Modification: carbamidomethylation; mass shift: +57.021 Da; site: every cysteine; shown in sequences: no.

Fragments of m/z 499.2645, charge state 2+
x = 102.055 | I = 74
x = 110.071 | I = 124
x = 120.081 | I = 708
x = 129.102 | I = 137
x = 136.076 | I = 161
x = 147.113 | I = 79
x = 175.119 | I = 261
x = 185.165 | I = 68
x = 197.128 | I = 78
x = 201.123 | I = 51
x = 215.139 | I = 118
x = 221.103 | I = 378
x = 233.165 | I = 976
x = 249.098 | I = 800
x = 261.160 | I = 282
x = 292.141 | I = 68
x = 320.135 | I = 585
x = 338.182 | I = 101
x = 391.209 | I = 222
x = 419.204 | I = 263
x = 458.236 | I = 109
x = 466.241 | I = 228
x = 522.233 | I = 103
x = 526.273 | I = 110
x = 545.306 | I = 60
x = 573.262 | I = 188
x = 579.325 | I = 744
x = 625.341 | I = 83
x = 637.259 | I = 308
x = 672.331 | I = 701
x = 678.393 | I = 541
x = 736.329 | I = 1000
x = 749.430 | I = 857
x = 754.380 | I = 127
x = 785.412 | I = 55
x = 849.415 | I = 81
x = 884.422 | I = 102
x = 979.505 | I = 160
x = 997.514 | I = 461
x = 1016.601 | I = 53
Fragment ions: y1 +R at 175.12 | y2 +Y at 338.18 | y3 +Q at 466.24 | y4 +L at 579.33 | y5 +V at 678.39 | y6 +A at 749.43 | b2 +[Gln->pyro-Glu]-QH at 249.10 | b3 +A at 320.14 | b4 +V at 419.20 | a2 at 221.10 | a3 at 292.14 | a4 at 391.21 | immonium H at 110.07 | immonium Y at 136.08
Peptide: [Gln->pyro-Glu]-QHAVLQYR (confidence 99%)
Elemental formula: C45H68N14O12; Theoretical neutral mass: 996.5141 Da; Precursor mass error: +0.3 ppm; Backbone bonds with an ion: 6 of 7; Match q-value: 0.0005; Precursor neutral mass: 996.514 Da; Stretches of unproven order: Q1-H2

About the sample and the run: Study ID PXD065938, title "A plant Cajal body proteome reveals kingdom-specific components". Sample from Nicotiana benthamiana. Conditions of this sample: material: leaf nuclear fractions and isolated Cajal bodies; extract: fluorescence-activated sorted nuclei and particles, crosslink reversed; method: label-free, Orbitrap Exploris 480, top20 HCD; pooled peak list. The protein sample was treated with trypsin for digestion. Fragment m/z values are singly charged equivalents where a charge could be assigned, and as recorded otherwise.